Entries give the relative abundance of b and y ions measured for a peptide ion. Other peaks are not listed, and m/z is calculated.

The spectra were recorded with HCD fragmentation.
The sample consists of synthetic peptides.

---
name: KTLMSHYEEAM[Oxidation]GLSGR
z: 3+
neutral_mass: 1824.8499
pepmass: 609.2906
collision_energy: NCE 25
Mz: [175.119, 230.150, 318.660, 319.172, 349.686, 354.179, 431.218, 432.257, 489.278, 495.739, 560.261, 564.753, 595.779, 633.283, 636.313, 669.297, 676.799, 697.808, 698.365, 707.350, 742.319, 798.861, 836.393, 849.385, 965.436, 1119.514, 1128.499]
relInt: [11, 7, 13, 21, 8, 8, 9, 5, 34, 22, 24, 10, 36, 11, 25, 23, 10, 7, 12, 20, 15, 78, 15, 100, 14, 5, 7]
label: ["y1", "b2", "y6^2", "y3", "b6^2", "y7^2", "b7^2", "y4", "y5", "b8^2", "b9^2", "y10^2", "b10^2", "y11^2", "y6", "b11^2", "y12^2", "b12^2", "b6", "y7", "y13^2", "y14^2", "y8", "y15^2", "y9", "b9", "y10"]

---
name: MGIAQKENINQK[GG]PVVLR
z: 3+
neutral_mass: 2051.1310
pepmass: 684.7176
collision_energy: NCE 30
Mz: [175.119, 189.069, 288.203, 292.200, 302.153, 373.190, 387.271, 413.269, 436.718, 477.298, 486.340, 501.249, 534.320, 550.282, 583.393, 614.311, 629.344, 735.380, 758.387, 776.452, 825.531, 840.481, 872.429, 876.000, 932.542, 953.589, 961.053, 985.514, 1067.632, 1099.556, 1180.716, 1227.615, 1294.759, 1423.802]
relInt: [6, 11, 3, 6, 13, 4, 5, 4, 1, 2, 3, 3, 3, 2, 100, 2, 2, 5, 3, 14, 17, 6, 9, 25, 4, 10, 13, 9, 12, 3, 1, 4, 2, 2]
label: ["y1", "b2", "y2", "y5^2", "b3", "b4", "y3", "y6^2", "b8^2", "y7^2", "y4", "b5", "y8^2", "b10^2", "y5", "b11^2", "b6", "b12^2", "b7", "y12^2", "y6", "y13^2", "b8", "y14^2", "y15^2", "y7", "y16^2", "b9", "y8", "b10", "y9", "b11", "y10", "y11"]

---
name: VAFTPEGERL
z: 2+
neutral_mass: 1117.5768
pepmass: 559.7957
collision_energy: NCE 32
Mz: [171.113, 288.203, 318.181, 350.685, 401.209, 419.229, 474.267, 603.310, 700.362, 801.410, 948.479, 1019.516]
relInt: [21, 3, 10, 33, 6, 5, 12, 7, 100, 25, 26, 10]
label: ["b2", "y2", "b3", "y6^2", "y7^2", "b4", "y4", "y5", "y6", "y7", "y8", "y9"]

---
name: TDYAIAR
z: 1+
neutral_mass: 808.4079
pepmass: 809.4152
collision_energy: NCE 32
Mz: [175.119, 217.082, 246.156, 359.240, 380.145, 430.277, 451.182, 564.266, 593.341, 635.304]
relInt: [23, 3, 5, 2, 21, 2, 30, 6, 100, 3]
label: ["y1", "b2", "y2", "y3", "b3", "y4", "b4", "b5", "y5", "b6"]

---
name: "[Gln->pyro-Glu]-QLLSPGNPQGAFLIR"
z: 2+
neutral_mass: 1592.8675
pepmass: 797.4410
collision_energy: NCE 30
Mz: [175.119, 288.203, 338.207, 401.287, 425.239, 451.266, 508.288, 548.355, 579.314, 585.325, 619.393, 628.841, 676.414, 693.357, 804.473, 901.525, 1015.568, 1072.590, 1169.643, 1256.675]
relInt: [9, 6, 12, 7, 15, 12, 4, 8, 2, 86, 3, 20, 15, 1, 4, 100, 7, 7, 34, 3]
label: ["y1", "y2", "b3", "y3", "b4", "y8^2", "y9^2", "y4", "b6", "y11^2", "y5", "y12^2", "y6", "b7", "y7", "y8", "y9", "y10", "y11", "y12"]

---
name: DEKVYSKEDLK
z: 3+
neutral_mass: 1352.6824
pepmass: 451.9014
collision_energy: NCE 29
Mz: [147.113, 245.077, 260.197, 316.684, 360.200, 373.172, 375.224, 425.719, 441.732, 472.240, 490.240, 491.266, 504.266, 547.754, 555.314, 604.296, 619.835, 632.361, 635.304, 719.393, 722.336, 850.430, 882.457, 981.525]
relInt: [30, 14, 100, 2, 5, 9, 4, 9, 9, 18, 16, 12, 16, 74, 29, 3, 5, 5, 7, 7, 10, 6, 5, 2]
label: ["y1", "b2", "y2", "y5^2", "y6^2", "b3", "y3", "b7^2", "y7^2", "b4", "b8^2", "y8^2", "y4", "b9^2", "y9^2", "b10^2", "y10^2", "y5", "b5", "y6", "b6", "b7", "y7", "y8"]

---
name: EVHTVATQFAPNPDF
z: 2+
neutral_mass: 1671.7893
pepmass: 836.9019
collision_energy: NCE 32
Mz: [166.086, 281.113, 366.177, 378.166, 467.225, 492.209, 566.293, 637.330, 660.299, 738.378, 866.437, 1013.505, 1084.542, 1295.638]
relInt: [9, 11, 10, 100, 15, 3, 17, 17, 5, 7, 15, 16, 24, 8]
label: ["y1", "y2", "b3", "y3", "b4", "y4", "b5", "b6", "y6", "b7", "b8", "b9", "b10", "b12"]

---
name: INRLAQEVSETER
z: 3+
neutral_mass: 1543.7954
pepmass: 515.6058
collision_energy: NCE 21
Mz: [311.146, 348.711, 360.680, 405.209, 413.233, 462.767, 489.230, 506.283, 534.252, 568.357, 621.284, 659.341, 696.415, 716.363, 720.352, 825.458, 849.395, 924.526]
relInt: [7, 9, 9, 12, 39, 25, 3, 6, 15, 9, 100, 5, 8, 13, 22, 29, 13, 6]
label: ["y5^2", "b6^2", "y6^2", "y3", "b7^2", "b8^2", "y8^2", "b9^2", "y4", "b5", "y5", "y11^2", "b6", "y12^2", "y6", "b7", "y7", "b8"]

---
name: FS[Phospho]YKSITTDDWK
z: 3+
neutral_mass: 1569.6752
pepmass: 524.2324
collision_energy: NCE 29
Mz: [147.113, 315.074, 332.650, 333.192, 383.174, 448.219, 547.280, 563.246, 628.812, 664.294, 693.264, 712.311, 765.341, 878.425, 965.457]
relInt: [17, 8, 7, 100, 10, 19, 14, 38, 6, 86, 6, 10, 80, 11, 44]
label: ["y1", "b2", "y5^2", "y2", "y6^2", "y3", "y9^2", "y4", "y10^2", "y5", "b5", "y11^2", "y6", "y7", "y8"]

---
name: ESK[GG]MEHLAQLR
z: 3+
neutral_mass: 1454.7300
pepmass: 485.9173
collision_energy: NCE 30
Mz: [175.119, 217.082, 288.203, 300.695, 369.224, 416.262, 433.746, 459.220, 487.299, 499.266, 600.383, 620.335, 663.851, 737.442, 856.362, 866.484, 997.525]
relInt: [11, 3, 6, 4, 29, 23, 6, 2, 100, 39, 72, 17, 17, 21, 2, 11, 7]
label: ["y1", "b2", "y2", "y5^2", "y6^2", "y3", "y7^2", "b3", "y4", "y8^2", "y5", "y9^2", "y10^2", "y6", "b6", "y7", "y8"]